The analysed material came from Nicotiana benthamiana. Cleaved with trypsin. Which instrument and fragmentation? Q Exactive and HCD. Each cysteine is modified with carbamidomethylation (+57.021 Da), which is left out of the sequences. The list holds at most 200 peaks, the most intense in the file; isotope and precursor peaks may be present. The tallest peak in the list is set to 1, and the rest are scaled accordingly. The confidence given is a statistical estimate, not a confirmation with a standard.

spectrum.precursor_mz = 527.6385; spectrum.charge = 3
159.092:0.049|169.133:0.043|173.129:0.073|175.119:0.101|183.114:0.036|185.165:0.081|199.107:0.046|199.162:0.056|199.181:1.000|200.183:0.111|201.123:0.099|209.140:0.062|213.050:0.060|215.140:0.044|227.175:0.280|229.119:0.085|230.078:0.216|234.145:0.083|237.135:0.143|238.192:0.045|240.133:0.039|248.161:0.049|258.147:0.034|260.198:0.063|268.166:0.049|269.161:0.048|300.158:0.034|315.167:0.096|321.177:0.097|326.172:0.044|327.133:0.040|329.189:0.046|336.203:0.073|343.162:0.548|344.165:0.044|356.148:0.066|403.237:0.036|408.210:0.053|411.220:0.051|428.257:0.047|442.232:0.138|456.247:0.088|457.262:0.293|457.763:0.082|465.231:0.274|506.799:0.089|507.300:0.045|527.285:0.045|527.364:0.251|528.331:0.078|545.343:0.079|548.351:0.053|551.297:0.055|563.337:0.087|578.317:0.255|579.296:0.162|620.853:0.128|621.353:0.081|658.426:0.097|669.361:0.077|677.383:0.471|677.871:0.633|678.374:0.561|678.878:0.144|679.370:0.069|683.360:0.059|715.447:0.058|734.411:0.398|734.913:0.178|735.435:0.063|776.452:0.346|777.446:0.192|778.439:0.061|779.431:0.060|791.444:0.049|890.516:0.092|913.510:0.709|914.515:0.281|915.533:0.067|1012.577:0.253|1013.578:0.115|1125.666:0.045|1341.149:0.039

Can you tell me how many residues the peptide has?
Residues: 15.

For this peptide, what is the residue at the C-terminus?
Residue: lysine (K).

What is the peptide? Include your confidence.
LLNDLVHVVIGSSSK (confident)

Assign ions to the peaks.
a2 (199.181) | a2+i (200.183) | int. DL-CO (201.123) | int. VH-CO (209.140) | b2 (227.175) | int. DL (229.119) | int. ND (230.078) | y2 (234.145) | int. VH (237.135) | int. IGS-H2O (240.133) | int. IGS (258.147) | y3 (321.177) | int. VHV (336.203) | int. LND (343.162) | int. LND+i (344.165) | b7^2 (403.237) | y4 (408.210) | int. NDLV (442.232) | b4 (456.247) | y9^2 (457.262) | y9^2+i (457.763) | y5 (465.231) | y10^2 (506.799) | y10^2+i (507.300) | y11^2 (563.337) | y6 (578.317) | y12^2 (620.853) | y12^2+i (621.353) | y13-NH3^2 (669.361) | y7 (677.383) | y13^2 (677.871) | y13^2+i (678.374) | y13^2+2i (678.878) | y14^2 (734.411) | y14^2+i (734.913) | y8 (776.452) | y9 (913.510) | y9+i (914.515) | y10 (1012.577) | y10+i (1013.578) | y11 (1125.666)

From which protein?
14 kDa proline-rich protein DC2.15-like (LOC104247326, A0A1U7YI39, Nicotiana sylvestris), residues 64 to 78; number of other genes with the same peptide: 1.

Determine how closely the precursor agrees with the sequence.
theoretical_mz=527.6384; error=+0.2 ppm.